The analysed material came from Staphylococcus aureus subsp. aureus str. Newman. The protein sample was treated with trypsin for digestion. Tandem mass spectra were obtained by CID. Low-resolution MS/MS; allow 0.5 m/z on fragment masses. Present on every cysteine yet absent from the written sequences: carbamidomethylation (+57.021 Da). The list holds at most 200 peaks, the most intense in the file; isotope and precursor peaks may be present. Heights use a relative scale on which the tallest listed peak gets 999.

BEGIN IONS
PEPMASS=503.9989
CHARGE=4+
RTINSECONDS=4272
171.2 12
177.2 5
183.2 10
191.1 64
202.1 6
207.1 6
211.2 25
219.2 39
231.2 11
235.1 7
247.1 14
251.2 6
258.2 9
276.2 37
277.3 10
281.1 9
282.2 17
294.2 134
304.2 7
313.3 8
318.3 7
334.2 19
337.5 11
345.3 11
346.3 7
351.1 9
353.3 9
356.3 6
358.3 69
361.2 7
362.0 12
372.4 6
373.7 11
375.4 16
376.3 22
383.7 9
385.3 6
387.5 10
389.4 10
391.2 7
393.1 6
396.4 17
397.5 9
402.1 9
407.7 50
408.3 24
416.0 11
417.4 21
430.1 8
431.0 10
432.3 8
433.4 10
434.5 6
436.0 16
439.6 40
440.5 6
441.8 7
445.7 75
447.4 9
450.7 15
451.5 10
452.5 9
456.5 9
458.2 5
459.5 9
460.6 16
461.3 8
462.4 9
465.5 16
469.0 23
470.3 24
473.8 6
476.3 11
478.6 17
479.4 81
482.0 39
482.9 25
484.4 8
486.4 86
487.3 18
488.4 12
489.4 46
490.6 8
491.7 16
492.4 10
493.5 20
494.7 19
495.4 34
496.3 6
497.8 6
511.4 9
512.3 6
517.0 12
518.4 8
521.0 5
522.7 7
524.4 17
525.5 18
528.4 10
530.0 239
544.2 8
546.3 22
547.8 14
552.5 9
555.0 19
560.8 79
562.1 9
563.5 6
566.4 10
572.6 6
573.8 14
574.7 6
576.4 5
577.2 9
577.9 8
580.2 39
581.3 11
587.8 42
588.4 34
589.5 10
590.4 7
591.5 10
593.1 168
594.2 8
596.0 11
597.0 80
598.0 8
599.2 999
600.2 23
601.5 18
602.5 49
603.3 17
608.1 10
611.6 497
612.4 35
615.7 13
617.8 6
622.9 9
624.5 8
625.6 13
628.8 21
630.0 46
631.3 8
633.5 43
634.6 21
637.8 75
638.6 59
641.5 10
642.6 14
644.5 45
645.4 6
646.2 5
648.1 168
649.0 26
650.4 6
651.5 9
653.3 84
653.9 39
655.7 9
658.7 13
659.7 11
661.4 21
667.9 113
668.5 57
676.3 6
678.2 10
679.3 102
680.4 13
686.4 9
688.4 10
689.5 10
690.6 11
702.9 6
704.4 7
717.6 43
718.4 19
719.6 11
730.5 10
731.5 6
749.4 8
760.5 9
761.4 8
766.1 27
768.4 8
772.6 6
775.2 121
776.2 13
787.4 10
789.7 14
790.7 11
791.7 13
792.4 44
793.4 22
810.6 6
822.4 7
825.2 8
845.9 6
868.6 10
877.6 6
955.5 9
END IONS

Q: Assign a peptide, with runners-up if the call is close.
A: AFDMDVLYTGPNRKEEK, 0.99

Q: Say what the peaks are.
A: 191.1: a2, 219.2: b2, 276.2: y2, 479.4: y8(2+), 530.0: y9(2+), 580.2: b5, 581.3: b5 13C, 593.1: y15-18(3+), 597.0: b11-18(2+), 599.2: y15(3+), 611.6: y10(2+), 648.1: y16(3+), 667.9: y11(2+), 679.3: b6, 680.4: b6 13C, 717.6: y12(2+), 775.2: y13(2+), 792.4: b7, 793.4: b7 13C